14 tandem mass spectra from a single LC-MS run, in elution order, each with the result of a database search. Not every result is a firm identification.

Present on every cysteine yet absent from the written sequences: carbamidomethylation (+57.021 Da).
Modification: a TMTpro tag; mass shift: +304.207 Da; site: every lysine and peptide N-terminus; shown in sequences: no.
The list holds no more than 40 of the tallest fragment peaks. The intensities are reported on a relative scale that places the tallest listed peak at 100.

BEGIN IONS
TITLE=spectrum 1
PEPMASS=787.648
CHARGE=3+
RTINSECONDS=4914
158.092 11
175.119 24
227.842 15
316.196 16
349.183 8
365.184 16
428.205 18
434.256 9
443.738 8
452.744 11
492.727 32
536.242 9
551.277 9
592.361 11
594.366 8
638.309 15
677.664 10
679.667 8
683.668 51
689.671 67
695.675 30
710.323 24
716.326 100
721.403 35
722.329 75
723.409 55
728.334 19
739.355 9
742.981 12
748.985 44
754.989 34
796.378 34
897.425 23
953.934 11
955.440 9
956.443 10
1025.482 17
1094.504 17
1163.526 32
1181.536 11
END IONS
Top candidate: SRT[+79.9663]GS[+79.9663]ESS[+79.9663]QTGTSTTSSR
P(correct): 95%
Organism: Homo sapiens; Order not fixed by the main ion series: S1-T3, G4-S8
Annotation:
- 722.329: y(7)-NH3
- 796.378: y(8)
- 754.989: precursor-H3PO4+++
- 492.727: b(6)-H3PO4++
- 175.119: y(1)
- 897.425: y(9)
- 428.205: b(5)-H3PO4++
- 1094.504: y(11)-H3PO4
- 1025.482: y(10)
- 365.184: b(3)++
- 316.196: b(3)-H3PO4++
- 638.309: y(6)
- 1181.536: y(12)-H3PO4
- 158.092: y(1)-NH3
- 551.277: y(5)
- 739.355: y(7)
- 536.242: b(7)-H3PO4++
- 349.183: y(3)

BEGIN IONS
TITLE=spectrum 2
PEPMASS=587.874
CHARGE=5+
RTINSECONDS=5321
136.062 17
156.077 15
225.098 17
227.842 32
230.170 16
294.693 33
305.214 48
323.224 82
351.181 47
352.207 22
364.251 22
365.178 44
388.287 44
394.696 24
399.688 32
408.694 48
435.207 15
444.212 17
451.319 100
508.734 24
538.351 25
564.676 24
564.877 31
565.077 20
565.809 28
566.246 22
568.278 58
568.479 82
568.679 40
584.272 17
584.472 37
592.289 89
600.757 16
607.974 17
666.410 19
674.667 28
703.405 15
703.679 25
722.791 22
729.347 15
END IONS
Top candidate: none found

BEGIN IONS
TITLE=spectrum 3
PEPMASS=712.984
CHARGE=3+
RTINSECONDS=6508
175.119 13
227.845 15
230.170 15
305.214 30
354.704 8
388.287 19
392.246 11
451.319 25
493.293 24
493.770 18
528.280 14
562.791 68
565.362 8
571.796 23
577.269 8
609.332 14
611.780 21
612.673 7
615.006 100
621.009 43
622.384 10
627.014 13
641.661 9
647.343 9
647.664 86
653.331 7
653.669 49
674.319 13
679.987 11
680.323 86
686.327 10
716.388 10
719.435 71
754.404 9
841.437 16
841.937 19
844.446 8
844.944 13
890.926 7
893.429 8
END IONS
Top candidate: STPGS[+79.9663]NRS[+79.9663]S[+79.9663]PGNK
P(correct): 90%
Competing matches: ST[+79.9663]PGSNRS[+79.9663]S[+79.9663]PGNK (5%)
Same sequence; the site is what is uncertain.
Order not fixed by the main ion series: P3-S9
Annotation (first sequence):
- 680.323: precursor-H3PO4+++
- 719.435: y(4)
- 305.214: whole tag
- 451.319: y(1)
- 493.293: b(2)
- 493.770: b(7)-H3PO4++
- 392.246: b(1)
- 622.384: y(3)
- 716.388: b(5)-H3PO4
- 577.269: b(8)-H3PO4++
- 565.362: y(2)

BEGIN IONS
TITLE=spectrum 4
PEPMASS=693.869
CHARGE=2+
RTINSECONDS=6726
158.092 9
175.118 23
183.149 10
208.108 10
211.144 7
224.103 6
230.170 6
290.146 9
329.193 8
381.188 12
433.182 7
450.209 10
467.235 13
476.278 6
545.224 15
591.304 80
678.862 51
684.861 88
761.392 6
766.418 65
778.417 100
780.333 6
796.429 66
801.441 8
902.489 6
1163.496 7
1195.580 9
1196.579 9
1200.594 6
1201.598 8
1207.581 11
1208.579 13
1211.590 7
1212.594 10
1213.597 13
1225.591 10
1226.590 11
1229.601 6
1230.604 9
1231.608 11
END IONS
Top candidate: GNDPLTSS[-18.0106]PGR
P(correct): 75%
Competing matches: GNDPLTS[-18.0106]SPGR (15%)
Same sequence; the site is what is uncertain.
Organism: Homo sapiens
Annotation (first sequence):
- 778.417: y(8)-H2O
- 684.861: precursor-H2O++
- 591.304: b(3)
- 796.429: y(8)
- 175.118: y(1)
- 467.235: y(5)-H2O
- 381.188: y(4)-NH3
- 183.149: int(PL-CO)
- 1196.579: b(10)-NH3 iso1
- 158.092: y(1)-NH3
- 1195.580: b(10)-NH3
- 801.441: b(5)
- 329.193: y(3)
- 211.144: int(PL)
- 902.489: b(6)
- 224.103: int(S[-18.0106]PG)
- 476.278: b(2)

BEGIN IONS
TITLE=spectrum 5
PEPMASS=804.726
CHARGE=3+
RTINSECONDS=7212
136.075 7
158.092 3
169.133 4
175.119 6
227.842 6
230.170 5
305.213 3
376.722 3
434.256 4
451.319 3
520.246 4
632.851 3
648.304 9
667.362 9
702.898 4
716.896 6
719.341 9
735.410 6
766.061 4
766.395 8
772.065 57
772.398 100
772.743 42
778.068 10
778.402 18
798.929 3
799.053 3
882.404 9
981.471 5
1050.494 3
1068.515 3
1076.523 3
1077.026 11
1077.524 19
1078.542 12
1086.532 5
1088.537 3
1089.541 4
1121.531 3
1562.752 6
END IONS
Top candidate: YGARPVSSAAS[+79.9663]VYAGAGGSGSR
P(correct): 85%
Organism: Homo sapiens; Termini: one end was not made by the enzyme; Order not fixed by the main ion series: Y1-R4, P5-A10, G15-A16, G17-S21
Annotation:
- 772.398: precursor-H3PO4+++ iso1
- 772.065: precursor-H3PO4+++
- 667.362: b(11)-H3PO4++
- 882.404: y(10)
- 648.304: y(8)
- 719.341: y(9)
- 136.075: Y immonium
- 716.896: b(12)-H3PO4++
- 735.410: b(4)-NH3
- 1562.752: y(18)-H3PO4
- 175.119: y(1)
- 981.471: y(11)
- 520.246: y(6)
- 158.092: y(1)-NH3
- 305.213: whole tag
- 376.722: b(4)++
- 1050.494: y(12)-H3PO4
- 799.053: precursor-NH3+++
- 1121.531: y(13)-H3PO4
- 632.851: b(10)++

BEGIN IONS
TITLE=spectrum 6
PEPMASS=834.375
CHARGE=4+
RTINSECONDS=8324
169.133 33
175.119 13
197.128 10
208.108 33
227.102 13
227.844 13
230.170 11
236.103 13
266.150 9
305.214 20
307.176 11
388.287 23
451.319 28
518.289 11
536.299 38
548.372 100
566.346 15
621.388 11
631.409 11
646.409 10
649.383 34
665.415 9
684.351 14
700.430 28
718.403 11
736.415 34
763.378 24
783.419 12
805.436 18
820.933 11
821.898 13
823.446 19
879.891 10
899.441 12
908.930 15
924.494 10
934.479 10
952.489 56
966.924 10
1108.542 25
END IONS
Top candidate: GSSLSSESS[+79.9663]PVSSPATNHS[+79.9663]SPAST[+79.9663]PK
P(correct): 40%
Competing matches: GSSLSSESS[+79.9663]PVSSPATNHSSPAS[+79.9663]T[+79.9663]PK (25%); GSSLSSESS[+79.9663]PVSSPATNHSS[+79.9663]PAS[+79.9663]TPK (10%); GSSLSSESS[+79.9663]PVSSPATNHS[+79.9663]S[+79.9663]PASTPK (5%)
Same sequence; the site is what is uncertain.
Annotation (first sequence):
- 548.372: y(2)
- 952.489: b(7)
- 536.299: b(3)
- 649.383: b(4)
- 736.415: b(5)
- 169.133: int(PV-CO)
- 451.319: y(1)
- 1108.542: b(9)-H3PO4
- 305.214: whole tag
- 823.446: b(6)
- 805.436: b(6)-H2O
- 518.289: b(3)-H2O
- 621.388: a(4)
- 718.403: b(5)-H2O
- 631.409: y(3)-H3PO4
- 879.891: y(13)++
- 966.924: y(15)++
- 934.479: b(7)-H2O
- 924.494: a(7)
- 197.128: int(PV)

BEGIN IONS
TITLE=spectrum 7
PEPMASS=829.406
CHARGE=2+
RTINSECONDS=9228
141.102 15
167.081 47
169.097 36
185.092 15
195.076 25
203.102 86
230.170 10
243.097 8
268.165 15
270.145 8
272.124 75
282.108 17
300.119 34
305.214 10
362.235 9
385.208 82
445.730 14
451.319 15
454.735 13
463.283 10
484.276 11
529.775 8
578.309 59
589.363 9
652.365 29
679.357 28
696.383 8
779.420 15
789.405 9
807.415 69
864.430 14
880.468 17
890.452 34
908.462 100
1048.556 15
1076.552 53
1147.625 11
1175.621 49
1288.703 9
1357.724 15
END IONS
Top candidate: GTDTQTPAVLS[+79.9663]PS
P(correct): 99%
Organism: Homo sapiens; Termini: one end was not made by the enzyme; Order not fixed by the main ion series: P7-A8, P12-S13
Annotation:
- 908.462: b(6)
- 203.102: y(2)
- 385.208: y(4)-H3PO4
- 272.124: y(3)-H3PO4
- 807.415: b(5)
- 578.309: b(3)
- 1076.552: b(8)
- 1175.621: b(9)
- 169.097: int(PA)
- 890.452: b(6)-H2O
- 652.365: y(7)-H3PO4
- 679.357: b(4)
- 880.468: a(6)
- 1048.556: a(8)
- 779.420: a(5)
- 185.092: y(2)-H2O
- 268.165: int(PAV)
- 141.102: int(PA-CO)
- 1357.724: b(11)-H3PO4
- 1147.625: a(9)
- 484.276: y(5)-H3PO4
- 463.283: b(2)
- 305.214: whole tag
- 362.235: b(1)
- 1288.703: b(10)
- 789.405: b(5)-H2O
- 270.145: int(TPA)

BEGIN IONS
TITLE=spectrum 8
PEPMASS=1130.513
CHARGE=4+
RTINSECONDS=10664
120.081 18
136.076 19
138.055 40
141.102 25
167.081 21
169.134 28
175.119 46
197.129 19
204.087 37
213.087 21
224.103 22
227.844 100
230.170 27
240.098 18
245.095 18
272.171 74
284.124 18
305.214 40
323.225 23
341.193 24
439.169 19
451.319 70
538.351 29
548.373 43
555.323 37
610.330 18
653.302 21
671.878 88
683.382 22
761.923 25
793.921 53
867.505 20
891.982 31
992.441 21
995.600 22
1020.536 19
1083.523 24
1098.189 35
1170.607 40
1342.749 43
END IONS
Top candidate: EKEPSYPM[+15.9949]PVQETQAPES[+79.9663]PGENS[+79.9663]EQALQTLS[+79.9663]PR
P(correct): 70%
Annotation:
- 671.878: b(6)++
- 272.171: y(2)
- 793.921: b(8)++
- 175.119: y(1)
- 1342.749: b(6)
- 1170.607: b(15)++
- 305.214: whole tag
- 555.323: y(5)-H3PO4
- 891.982: b(10)++
- 169.134: int(PV-CO)
- 341.193: y(3)-H3PO4
- 995.600: b(3)
- 683.382: y(6)-H3PO4
- 653.302: y(5)
- 867.505: y(8)-H3PO4
- 136.076: Y immonium
- 197.129: int(PV)
- 439.169: y(3)
- 1020.536: b(12)++
- 245.095: int(PM[+15.9949])
- 284.124: int(PGE)

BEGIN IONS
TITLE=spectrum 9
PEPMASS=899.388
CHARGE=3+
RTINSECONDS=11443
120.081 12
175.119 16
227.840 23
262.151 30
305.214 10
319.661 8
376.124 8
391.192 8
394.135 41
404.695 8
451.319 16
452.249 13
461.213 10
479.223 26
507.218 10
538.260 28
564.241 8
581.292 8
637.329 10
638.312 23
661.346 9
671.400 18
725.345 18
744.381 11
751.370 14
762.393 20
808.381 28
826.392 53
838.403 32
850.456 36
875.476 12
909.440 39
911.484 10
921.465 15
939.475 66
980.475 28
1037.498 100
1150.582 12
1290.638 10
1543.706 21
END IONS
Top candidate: M[+15.9949]EGSTISS[+79.9663]N[+0.9840]GT[+79.9663]LGAASNVFESR
P(correct): 85%
Organism: Homo sapiens; Order not fixed by the main ion series: S7-T11
Annotation:
- 1037.498: y(10)
- 939.475: b(6)
- 826.392: b(5)
- 909.440: y(8)
- 838.403: y(7)
- 262.151: y(2)
- 538.260: y(4)
- 980.475: y(9)
- 808.381: b(5)-H2O
- 638.312: b(3)
- 762.393: b(5)-CH4SO
- 725.345: b(4)
- 175.119: y(1)
- 921.465: b(6)-H2O
- 751.370: y(6)
- 452.249: b(1)
- 120.081: F immonium
- 875.476: b(6)-CH4SO
- 1150.582: y(11)
- 637.329: y(5)
- 1290.638: y(13)-H3PO4
- 305.214: whole tag
- 911.484: a(6)
- 661.346: b(4)-CH4SO
- 581.292: b(2)
- 391.192: y(3)

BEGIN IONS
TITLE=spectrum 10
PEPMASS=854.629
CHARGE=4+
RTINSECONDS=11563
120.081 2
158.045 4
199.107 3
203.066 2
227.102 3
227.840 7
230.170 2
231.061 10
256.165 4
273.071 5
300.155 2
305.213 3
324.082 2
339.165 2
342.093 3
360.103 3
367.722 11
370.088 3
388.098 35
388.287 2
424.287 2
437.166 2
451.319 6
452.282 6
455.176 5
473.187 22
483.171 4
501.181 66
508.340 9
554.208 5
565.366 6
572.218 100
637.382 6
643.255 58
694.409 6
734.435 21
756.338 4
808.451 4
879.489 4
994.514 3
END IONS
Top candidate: FLENADDS[+79.9663]DEDEENDM[+15.9949]IEGIPEGK
P(correct): 90%
Organism: Homo sapiens; Termini: one end was not made by the enzyme; Order not fixed by the main ion series: D7-I20
Annotation:
- 734.435: y(4)
- 367.722: y(4)++
- 508.340: y(2)
- 565.366: b(2)
- 694.409: b(3)
- 451.319: y(1)
- 452.282: b(1)
- 637.382: y(3)
- 808.451: b(4)
- 879.489: b(5)
- 305.213: whole tag
- 994.514: b(6)
- 120.081: F immonium
- 424.287: a(1)

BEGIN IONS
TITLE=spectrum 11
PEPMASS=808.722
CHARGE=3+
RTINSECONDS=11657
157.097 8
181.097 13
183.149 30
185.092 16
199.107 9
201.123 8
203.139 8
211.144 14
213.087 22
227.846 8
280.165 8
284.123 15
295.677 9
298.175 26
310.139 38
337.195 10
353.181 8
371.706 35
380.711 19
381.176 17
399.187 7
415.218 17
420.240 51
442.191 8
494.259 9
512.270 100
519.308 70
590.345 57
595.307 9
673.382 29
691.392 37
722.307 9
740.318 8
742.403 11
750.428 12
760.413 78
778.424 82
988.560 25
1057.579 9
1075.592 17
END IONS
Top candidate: DVATSPISPTENNTT[+79.9663]PPDAL
P(correct): 80%
Competing matches: DVATSPISPT[+79.9663]ENNTTPPDAL (10%); DVATSPISPTENNT[+79.9663]TPPDAL (5%)
Same sequence; the site is what is uncertain.
Organism: Homo sapiens
Annotation (first sequence):
- 512.270: y(5)
- 778.424: b(5)
- 760.413: b(5)-H2O
- 519.308: b(2)
- 590.345: b(3)
- 420.240: b(1)
- 310.139: int(PPD)
- 691.392: b(4)
- 183.149: int(PI-CO)
- 673.382: b(4)-H2O
- 298.175: int(SPI)
- 988.560: b(7)
- 213.087: int(PD)
- 415.218: y(4)
- 1075.592: b(8)
- 381.176: int(PPDA)
- 185.092: int(SP)
- 284.123: int(PDA)
- 211.144: int(PI)
- 181.097: int(PT-H2O)
- 750.428: a(5)
- 1057.579: b(8)-H2O
- 494.259: y(5)-H2O
- 199.107: int(PT)
- 595.307: y(6)-H3PO4
- 157.097: int(SP-CO)
- 201.123: int(IS)
- 203.139: y(2)
- 280.165: int(SPI-H2O)
- 442.191: int(PTEN)

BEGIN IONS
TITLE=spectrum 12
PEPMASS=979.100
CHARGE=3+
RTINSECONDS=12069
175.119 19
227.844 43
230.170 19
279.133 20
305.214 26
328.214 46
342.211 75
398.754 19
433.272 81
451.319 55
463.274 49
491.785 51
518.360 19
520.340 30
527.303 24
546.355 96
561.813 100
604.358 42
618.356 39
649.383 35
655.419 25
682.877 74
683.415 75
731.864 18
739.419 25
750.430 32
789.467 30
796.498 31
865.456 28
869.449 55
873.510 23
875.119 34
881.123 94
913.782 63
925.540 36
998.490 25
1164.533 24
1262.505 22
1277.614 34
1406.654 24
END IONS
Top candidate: QLHLEGAS[+79.9663]LELS[+79.9663]DDDTES[+79.9663]K
P(correct): 95%
Organism: Homo sapiens; Order not fixed by the main ion series: S8-E10, L11-S18
Annotation:
- 561.813: b(8)-H3PO4++
- 546.355: b(2)
- 433.272: b(1)
- 342.211: b(3)++
- 683.415: b(3)
- 682.877: b(10)-H3PO4++
- 451.319: y(1)
- 491.785: b(6)++
- 463.274: b(5)++
- 618.356: b(9)-H3PO4++
- 925.540: b(5)
- 649.383: y(3)-H3PO4
- 750.430: y(4)-H3PO4
- 796.498: b(4)
- 520.340: y(2)-H3PO4
- 865.456: y(5)-H3PO4
- 305.214: whole tag
- 655.419: a(3)
- 739.419: b(11)-H3PO4++
- 527.303: b(7)++
- 1262.505: y(8)-H3PO4
- 398.754: b(4)++
- 518.360: a(2)
- 731.864: b(10)++

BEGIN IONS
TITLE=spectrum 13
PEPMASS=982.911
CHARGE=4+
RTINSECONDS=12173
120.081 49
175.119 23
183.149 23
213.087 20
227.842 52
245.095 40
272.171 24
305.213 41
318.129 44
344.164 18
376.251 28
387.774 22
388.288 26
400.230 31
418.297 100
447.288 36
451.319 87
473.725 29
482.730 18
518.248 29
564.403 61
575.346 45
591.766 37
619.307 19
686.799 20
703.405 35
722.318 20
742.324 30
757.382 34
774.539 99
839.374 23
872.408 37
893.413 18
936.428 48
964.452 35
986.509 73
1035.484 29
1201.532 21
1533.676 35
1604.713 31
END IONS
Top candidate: AAQQDS[+79.9663]DS[+79.9663]DGEALGGNPM[+15.9949]VAGFQDDVDLEDQPR as its M+1 isotope
P(correct): 85%
Organism: Homo sapiens; Order not fixed by the main ion series: D5-V19, G21-Q23, D24-V26, L28-D30
Annotation:
- 120.081: F immonium
- 575.346: b(3)
- 305.213: whole tag
- 872.408: y(7)
- 447.288: b(2)
- 703.405: b(4)
- 1533.676: y(13)
- 757.382: y(6)
- 400.230: y(3)
- 1604.713: y(14)
- 376.251: b(1)
- 272.171: y(2)
- 175.119: y(1)
- 1201.532: y(10)
- 344.164: int(PM[+15.9949]V)

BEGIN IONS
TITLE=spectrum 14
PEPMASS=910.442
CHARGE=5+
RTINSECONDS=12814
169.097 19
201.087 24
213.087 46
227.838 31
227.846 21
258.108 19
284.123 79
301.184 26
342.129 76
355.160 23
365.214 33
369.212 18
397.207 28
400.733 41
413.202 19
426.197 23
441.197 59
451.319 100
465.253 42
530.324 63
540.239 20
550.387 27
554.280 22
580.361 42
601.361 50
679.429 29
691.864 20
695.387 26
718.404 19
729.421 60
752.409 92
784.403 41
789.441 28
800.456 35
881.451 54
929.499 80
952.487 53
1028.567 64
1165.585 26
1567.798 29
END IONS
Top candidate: GPAAQAEVLS[+79.9663]GDGQPDEVIPADLPAEGAVEQSLAEGDEK
P(correct): 90%
Organism: Homo sapiens; Order not fixed by the main ion series: G1-A3, L9-I19, P20-L33
Annotation:
- 451.319: y(1)
- 752.409: y(4)
- 929.499: b(7)
- 284.123: int(PAD)
- 342.129: int(PDE)
- 1028.567: b(8)
- 530.324: b(3)
- 729.421: b(5)
- 441.197: int(PDEV)
- 881.451: y(5)
- 952.487: y(6)
- 601.361: b(4)
- 213.087: int(PD)
- 580.361: y(2)
- 800.456: b(6)
- 1567.798: b(14)-H3PO4
- 397.207: int(IPAD)
- 695.387: y(3)
- 1165.585: y(20)++
- 201.087: int(AE)
- 355.160: int(PAEG)
- 426.197: int(PAEGA)
- 554.280: int(PDEVI)
- 258.108: int(EQ)
- 169.097: int(PA)

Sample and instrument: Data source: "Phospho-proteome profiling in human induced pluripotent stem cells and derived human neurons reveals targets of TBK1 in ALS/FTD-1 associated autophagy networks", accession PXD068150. The material is from Homo sapiens. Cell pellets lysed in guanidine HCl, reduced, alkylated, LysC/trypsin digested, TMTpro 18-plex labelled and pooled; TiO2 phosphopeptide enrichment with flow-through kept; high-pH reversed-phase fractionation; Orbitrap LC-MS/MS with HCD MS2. Recorded for this sample: method: TMTpro 18-plex, Orbitrap HCD MS2. The digesting enzyme was trypsin. Peptide fragmentation: HCD.